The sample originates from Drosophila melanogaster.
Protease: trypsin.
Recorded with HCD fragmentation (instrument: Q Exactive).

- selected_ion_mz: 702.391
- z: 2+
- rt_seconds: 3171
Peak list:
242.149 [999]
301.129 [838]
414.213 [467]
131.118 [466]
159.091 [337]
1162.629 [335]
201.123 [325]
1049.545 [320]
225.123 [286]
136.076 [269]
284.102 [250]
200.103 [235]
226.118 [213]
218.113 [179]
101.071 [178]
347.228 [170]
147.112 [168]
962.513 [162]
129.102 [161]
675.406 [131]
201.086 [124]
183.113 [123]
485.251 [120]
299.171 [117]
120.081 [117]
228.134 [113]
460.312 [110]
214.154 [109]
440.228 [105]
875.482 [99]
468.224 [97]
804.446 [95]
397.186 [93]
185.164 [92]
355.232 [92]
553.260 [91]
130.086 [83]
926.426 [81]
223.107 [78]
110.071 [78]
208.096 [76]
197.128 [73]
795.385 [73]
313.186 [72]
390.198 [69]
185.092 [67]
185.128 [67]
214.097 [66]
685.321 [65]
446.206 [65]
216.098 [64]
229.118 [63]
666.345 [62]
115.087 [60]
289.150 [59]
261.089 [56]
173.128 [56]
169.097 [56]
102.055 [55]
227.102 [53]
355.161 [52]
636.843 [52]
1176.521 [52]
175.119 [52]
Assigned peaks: 147.112 y1 +K, 347.228 y3 +SL, 460.312 y4 +I, 675.406 y6 +SQ, 804.446 y7 +E, 875.482 y8 +A, 962.513 y9 +S, 1049.545 y10 +S, 1162.629 y11 +L, 242.149 b2 +LQ, 355.232 b3 +L, 129.102 y1-H2O, 130.086 y1-NH3, 636.843 y12-H2O(2+), 225.123 b2-NH3, 214.154 a2, 101.071 Q immonium, 102.055 E immonium
Likeliest peptide: LQLSSAESQISLK
Match confidence: 99%
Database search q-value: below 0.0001
Species: Drosophila melanogaster
Neutral mass: 1402.767 Da
Residues the ladder does not order: L1-Q2, S8-Q9, S11-L12